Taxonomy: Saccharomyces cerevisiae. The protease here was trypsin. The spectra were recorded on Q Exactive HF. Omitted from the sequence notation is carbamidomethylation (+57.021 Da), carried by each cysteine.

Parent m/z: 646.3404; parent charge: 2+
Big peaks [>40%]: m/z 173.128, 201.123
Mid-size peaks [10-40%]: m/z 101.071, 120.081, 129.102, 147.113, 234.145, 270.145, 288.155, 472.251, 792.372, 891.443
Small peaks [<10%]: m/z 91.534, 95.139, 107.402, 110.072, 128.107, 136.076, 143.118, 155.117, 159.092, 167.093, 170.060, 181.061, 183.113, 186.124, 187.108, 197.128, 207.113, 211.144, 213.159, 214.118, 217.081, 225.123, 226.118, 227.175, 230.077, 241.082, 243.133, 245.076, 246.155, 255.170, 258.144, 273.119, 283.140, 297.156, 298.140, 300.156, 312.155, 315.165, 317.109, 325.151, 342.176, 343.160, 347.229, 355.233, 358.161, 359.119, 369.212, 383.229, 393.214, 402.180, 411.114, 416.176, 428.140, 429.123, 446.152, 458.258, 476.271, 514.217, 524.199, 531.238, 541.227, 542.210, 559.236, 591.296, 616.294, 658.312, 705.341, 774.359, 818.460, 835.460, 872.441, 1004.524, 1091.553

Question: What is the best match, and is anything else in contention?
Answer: SLSIVSNDELSK, 0.99

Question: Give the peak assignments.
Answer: y1-H2O at 129.102 | y1 at 147.113 | a2 at 173.128 | b2-H2O at 183.113 | internal VS at 187.108 | b2 at 201.123 | internal IV at 213.159 | internal DE-CO at 217.081 | internal EL-H2O at 225.123 | internal ND at 230.077 | y2 at 234.145 | internal EL at 243.133 | internal DE at 245.076 | b3-H2O at 270.145 | b3 at 288.155 | internal SND at 317.109 | y3 at 347.229 | internal DEL at 358.161 | internal NDE at 359.119 | b4-H2O at 383.229 | internal VSND at 416.176 | internal SNDE at 446.152 | y4-H2O at 458.258 | y4 at 476.271 | y5 at 591.296 | y6 at 705.341 | y7-H2O at 774.359 | y7 at 792.372 | y8 at 891.443 | y9 at 1004.524 | y10 at 1091.553

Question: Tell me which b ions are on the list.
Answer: b2 and b3.

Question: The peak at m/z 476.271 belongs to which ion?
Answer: The peak at m/z 476.271 belongs to y4, i.e. the last 4 residues (ELSK), charge 1+.

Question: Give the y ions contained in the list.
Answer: y1, y2, y3, y4, y5, y6, y7, y8, y9 and y10.

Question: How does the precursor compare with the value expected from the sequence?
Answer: Theoretical m/z = 646.3406, thus error = -0.4 ppm.